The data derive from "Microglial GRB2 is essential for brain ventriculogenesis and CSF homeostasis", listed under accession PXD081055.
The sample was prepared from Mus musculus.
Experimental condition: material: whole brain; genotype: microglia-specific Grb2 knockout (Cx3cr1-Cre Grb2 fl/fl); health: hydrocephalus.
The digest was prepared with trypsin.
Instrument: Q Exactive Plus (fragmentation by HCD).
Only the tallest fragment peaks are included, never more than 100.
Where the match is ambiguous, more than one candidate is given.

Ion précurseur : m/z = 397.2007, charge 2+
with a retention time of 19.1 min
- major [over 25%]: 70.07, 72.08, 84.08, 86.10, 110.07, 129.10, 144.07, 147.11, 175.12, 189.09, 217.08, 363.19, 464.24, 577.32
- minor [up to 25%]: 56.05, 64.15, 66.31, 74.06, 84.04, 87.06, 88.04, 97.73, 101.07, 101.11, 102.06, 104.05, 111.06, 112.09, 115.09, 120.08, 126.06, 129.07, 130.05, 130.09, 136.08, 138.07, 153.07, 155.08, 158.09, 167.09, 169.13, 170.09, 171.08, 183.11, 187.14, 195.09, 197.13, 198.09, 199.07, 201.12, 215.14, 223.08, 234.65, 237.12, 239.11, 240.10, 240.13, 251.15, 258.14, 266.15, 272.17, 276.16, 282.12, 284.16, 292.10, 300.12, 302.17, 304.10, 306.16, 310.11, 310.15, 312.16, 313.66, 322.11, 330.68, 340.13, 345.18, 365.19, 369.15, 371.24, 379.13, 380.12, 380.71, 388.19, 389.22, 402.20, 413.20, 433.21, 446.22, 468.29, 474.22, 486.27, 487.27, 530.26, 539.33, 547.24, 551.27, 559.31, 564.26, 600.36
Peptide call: DTLTSEK (99%)
Modifications: none
Formula: C32H56N8O15
Precursor mass error: +0.4 ppm
Intensity explained: 56%
Backbone bonds with an ion: 5 of 6
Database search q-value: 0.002
Source protein: Calcyclin-binding protein (Cacybp, Q9CXW3)
Residues: 29-35
Residues the ladder does not order: D1-T2
Assigned peaks: imm(T) = 74.06; imm(E-H2O) = 84.04; imm(K-NH3) = 84.08; imm(L/I) = 86.10; a_1 = 88.04; imm(K) = 101.11; imm(E) = 102.06; y_1-H2O = 129.10; y_1-NH3 = 130.09; y_1 = 147.11; internal TL-CO = 187.14; a_2 = 189.09; internal TL-H2O = 197.13; b_2-H2O = 199.07; internal TL = 215.14; b_2 = 217.08; y_2-H2O = 258.14; y_2 = 276.16; a_3 = 302.17; b_3-H2O = 312.16; y_6-H2O++ = 330.68; y_3-H2O = 345.18; y_3 = 363.19; precursor-H2O++ = 388.19; b_4-H2O = 413.20; y_4-H2O = 446.22; y_4 = 464.24; y_5-H2O = 559.31; y_5 = 577.32